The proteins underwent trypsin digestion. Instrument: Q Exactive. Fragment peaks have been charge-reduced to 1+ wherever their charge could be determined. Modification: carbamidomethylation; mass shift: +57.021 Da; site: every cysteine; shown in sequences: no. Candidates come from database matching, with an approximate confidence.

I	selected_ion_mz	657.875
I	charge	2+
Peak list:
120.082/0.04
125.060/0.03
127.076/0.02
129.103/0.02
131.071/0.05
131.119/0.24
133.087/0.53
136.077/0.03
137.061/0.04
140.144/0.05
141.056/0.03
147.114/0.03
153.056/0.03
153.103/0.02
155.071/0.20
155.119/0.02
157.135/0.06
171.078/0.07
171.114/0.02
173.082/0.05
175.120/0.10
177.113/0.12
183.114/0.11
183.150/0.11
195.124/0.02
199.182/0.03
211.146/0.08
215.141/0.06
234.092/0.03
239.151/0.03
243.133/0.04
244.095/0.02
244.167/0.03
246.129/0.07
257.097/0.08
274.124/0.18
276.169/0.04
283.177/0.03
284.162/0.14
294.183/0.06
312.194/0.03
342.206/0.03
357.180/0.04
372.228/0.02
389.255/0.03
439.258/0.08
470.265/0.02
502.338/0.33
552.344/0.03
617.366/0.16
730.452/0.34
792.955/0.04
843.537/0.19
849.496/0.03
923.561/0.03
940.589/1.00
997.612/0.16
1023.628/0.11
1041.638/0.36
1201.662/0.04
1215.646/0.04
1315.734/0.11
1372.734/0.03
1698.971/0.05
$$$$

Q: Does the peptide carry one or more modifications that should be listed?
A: Nope.

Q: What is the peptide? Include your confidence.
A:
  LCTPLLDLLTR	0.99

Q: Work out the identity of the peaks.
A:
* 175.12 = y1
* 276.17 = y2
* 389.26 = y3
* 502.34 = y4
* 617.37 = y5
* 730.45 = y6
* 843.54 = y7
* 940.59 = y8
* 1041.64 = y9
* 1201.66 = y10
* 274.12 = b2
* 372.23 = y3-NH3
* 923.56 = y8-NH3
* 1023.63 = y9-H2O
* 246.13 = a2
* 183.15 = PL-CO internal
* 211.15 = PL internal
* 215.14 = LT internal
* 294.18 = TPL-H2O internal
* 312.19 = TPL internal
* 342.21 = LLD internal
* 439.26 = PLLD internal
* 552.34 = PLLDL internal